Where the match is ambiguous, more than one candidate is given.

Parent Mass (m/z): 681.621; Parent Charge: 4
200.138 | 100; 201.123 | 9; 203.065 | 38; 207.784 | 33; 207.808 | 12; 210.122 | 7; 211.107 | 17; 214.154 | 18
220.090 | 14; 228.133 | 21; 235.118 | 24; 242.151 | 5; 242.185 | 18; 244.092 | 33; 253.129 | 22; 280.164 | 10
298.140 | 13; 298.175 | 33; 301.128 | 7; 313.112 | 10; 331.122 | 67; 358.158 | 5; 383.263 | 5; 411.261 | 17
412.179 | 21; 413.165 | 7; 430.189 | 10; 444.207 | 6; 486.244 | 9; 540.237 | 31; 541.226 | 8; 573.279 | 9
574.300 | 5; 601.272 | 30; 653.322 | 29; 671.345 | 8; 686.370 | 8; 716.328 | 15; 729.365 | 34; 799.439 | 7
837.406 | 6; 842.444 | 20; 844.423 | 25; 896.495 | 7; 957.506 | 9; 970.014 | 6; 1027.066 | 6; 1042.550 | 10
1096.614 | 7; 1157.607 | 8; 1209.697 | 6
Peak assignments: {"y2": 253.129, "y6": 716.328, "y7": 844.423, "y8": 957.506, "y10": 1157.607, "y18++": 1027.066, "b2": 228.133, "b4": 430.189, "b6": 671.345, "b11": 1209.697, "y2-H2O": 235.118, "y17-NH3++": 970.014, "b2-H2O": 210.122, "b2-NH3": 211.107, "b3-NH3": 298.140, "b4-H2O": 412.179, "b4-NH3": 413.165, "b5-H2O": 540.237, "b5-NH3": 541.226, "b6-H2O": 653.322, "b8-H2O": 837.406, "a2": 200.138, "int SI": 201.123, "int SD": 203.065, "int QL-CO": 214.154, "int QL": 242.151, "int LK": 242.185, "int DQ": 244.092, "int LPS-H2O": 280.164, "int LPS": 298.175, "int YH": 301.128, "int SDQ-H2O": 313.112, "int SDQ": 331.122, "int DIE": 358.158, "int LPSI": 411.261, "int SDQL": 444.207, "int GKYH": 486.244}
First choice: QVSDQLPSILKDIESIIKDGKYHP
Match confidence: 90%
Calculated mass: 2722.4541 Da
Cleavages seen: 9 of 23
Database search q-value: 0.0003
Source protein: Scol-DUF3472 (A0A646QFL5)
Order not shown by the fragments: Q1-V2, S3-D4, Q5-L6, P7-K11, D12-E14, S15-I16, D19-Y22, H23-P24

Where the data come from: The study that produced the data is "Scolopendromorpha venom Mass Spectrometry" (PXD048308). The peptides result from digestion with trypsin. MS used: Q Exactive HF.